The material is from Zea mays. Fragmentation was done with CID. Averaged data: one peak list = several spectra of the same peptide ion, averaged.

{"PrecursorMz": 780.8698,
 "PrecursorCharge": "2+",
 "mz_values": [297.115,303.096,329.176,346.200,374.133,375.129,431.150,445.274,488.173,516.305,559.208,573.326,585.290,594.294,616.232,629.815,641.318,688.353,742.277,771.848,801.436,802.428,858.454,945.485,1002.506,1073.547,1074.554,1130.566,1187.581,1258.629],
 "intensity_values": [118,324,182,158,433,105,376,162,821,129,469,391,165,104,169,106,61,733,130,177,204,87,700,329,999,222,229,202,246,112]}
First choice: (+42.01)-MEAGGAGSGLN(+0.98)GAVQAK (0.99)
Explained intensity: 98%
Bonds covered: 13 of 16
Fragment ions:
* 303.096 = b2
* 329.176 = y3-NH3
* 346.200 = y3
* 374.133 = b3
* 375.129 = b3 13C
* 431.150 = b4
* 445.274 = y4
* 488.173 = b5
* 516.305 = y5
* 559.208 = b6
* 573.326 = y6
* 585.290 = y14-H2O++
* 594.294 = y14++
* 616.232 = b7
* 629.815 = y15++
* 688.353 = y7
* 742.277 = b9-H2O
* 771.848 = p-H2O++
* 801.436 = y8
* 802.428 = y8 13C
* 858.454 = y9
* 945.485 = y10
* 1002.506 = y11
* 1073.547 = y12
* 1074.554 = y12 13C
* 1130.566 = y13
* 1187.581 = y14
* 1258.629 = y15